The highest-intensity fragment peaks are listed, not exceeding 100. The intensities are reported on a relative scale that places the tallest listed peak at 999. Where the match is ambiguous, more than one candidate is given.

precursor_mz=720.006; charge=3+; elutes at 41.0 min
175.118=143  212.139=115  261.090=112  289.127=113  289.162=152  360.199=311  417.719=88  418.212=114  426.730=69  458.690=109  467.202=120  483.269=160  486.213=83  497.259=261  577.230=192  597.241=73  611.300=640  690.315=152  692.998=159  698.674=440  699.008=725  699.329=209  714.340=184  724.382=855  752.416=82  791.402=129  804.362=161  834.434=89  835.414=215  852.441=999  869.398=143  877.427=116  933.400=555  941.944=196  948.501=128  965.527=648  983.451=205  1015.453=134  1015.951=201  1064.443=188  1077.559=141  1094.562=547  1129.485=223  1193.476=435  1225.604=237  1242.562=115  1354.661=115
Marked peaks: y1 (175.118) | y2 (289.162) | y3 (360.199) | y4 (497.259) | y5 (611.300) | y6 (724.382) | y7 (852.441) | y7++ (426.730) | y8 (965.527) | y8++ (483.269) | y9 (1094.562) | y10 (1225.604) | y11 (1354.661) | y13++ (791.402) | y15++ (877.427) | y16++ (941.944) | y17++ (1015.453) | b5 (577.230) | b6 (690.315) | b7 (804.362) | b8 (933.400) | b8++ (467.202) | b9 (1064.443) | b10 (1193.476) | b10++ (597.241) | y7-NH3 (835.414) | y7-NH3++ (418.212) | y8-NH3 (948.501) | y9-NH3 (1077.559) | b2-CH4SO (212.139) | b8-CH4SO (869.398) | b8-NH3++ (458.690) | b10-CH4SO (1129.485) | b11-CH4SO (1242.562) | b17-H2O++ (983.451) | precursor-CH4SO+++ (698.674) | precursor-NH3+++ (714.340) | internal-EM (261.090) | precursor-CH4SO+++ isotope (699.008) | y17++ isotope (1015.951)
Interpretation: KM(ox)EGDLNEMEIQLNHANR
Estimated confidence: very strong
Chemical formula: C87H144N28O32S2
Theoretical neutral mass: 2156.9943 Da
Backbone bonds with an ion: 16 of 17
Order taken from the database: G4-D5

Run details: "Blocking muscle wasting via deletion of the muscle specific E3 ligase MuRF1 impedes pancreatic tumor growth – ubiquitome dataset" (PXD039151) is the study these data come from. The sample derives from Mus musculus. Sample details: material: tibialis anterior muscle (pooled); extract: diGly (K-ε-GG) ubiquitin remnant peptide enrichment. Protein digestion was performed with trypsin. Recorded with HCD fragmentation (instrument: Orbitrap Fusion Lumos).